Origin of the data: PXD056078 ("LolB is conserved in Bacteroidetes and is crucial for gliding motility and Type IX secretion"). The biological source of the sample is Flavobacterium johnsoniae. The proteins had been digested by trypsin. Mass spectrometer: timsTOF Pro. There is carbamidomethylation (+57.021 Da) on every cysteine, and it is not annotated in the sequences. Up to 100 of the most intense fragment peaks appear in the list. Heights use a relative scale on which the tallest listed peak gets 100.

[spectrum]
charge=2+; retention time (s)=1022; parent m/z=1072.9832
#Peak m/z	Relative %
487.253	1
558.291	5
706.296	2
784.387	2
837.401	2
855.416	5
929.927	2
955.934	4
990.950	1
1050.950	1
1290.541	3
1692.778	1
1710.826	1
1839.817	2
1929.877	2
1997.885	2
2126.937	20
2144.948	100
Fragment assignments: y7 at 706.296, y13 at 1290.541, b5 at 487.253, b6 +A at 558.291, b8 +PE at 784.387, b9 +A at 855.416, b19 at 1839.817, b20^2 +A at 955.934, b21 +S at 1997.885, b9-18 at 837.401, b18-18 at 1692.778, b21-17^2 at 990.950, precursor at 2144.948
Match: KAEGTAPEAPAAESESTT(-h2o)EASE
Confidence: outside chance
Could also be: KAEGTAPEAPAAESEST(-h2o)TEASE [outside chance]; KAEGTAPEAPAAESES(-h2o)TTEASE [outside chance]
The site of the modification is ambiguous.
Observed mass: 2143.952 Da